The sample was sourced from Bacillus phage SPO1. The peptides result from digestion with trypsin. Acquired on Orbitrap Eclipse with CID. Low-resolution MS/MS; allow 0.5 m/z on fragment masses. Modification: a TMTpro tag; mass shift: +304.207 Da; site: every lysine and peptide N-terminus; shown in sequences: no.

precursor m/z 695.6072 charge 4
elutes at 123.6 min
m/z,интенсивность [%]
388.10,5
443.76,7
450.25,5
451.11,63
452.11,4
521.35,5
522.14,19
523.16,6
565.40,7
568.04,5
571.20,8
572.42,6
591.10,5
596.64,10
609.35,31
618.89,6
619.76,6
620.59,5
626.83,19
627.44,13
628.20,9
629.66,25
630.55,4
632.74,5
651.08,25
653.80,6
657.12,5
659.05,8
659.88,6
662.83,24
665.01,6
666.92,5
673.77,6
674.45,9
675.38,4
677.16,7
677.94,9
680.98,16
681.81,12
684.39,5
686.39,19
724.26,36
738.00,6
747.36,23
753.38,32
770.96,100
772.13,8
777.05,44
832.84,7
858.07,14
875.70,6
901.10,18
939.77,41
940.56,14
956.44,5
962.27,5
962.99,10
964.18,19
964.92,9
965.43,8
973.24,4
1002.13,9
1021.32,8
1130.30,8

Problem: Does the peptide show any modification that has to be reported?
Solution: Reportable modification: yes; oxidation on M12.

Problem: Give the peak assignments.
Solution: y1 = 451.11; y2 = 522.14; y3 = 609.35; y5 = 901.10; y17 2+ = 1130.30; b8 2+ = 571.20; b14 2+ = 939.77; b15 2+ = 1021.32; y1 isotope = 452.11; y2 isotope = 523.16

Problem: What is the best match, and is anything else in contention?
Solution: TDHEVVGVIENM[Oxidation]AYYESAK (99%)

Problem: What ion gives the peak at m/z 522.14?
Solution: That's y2 at m/z 522.14, in other words the last 2 residues (AK), charge 1+.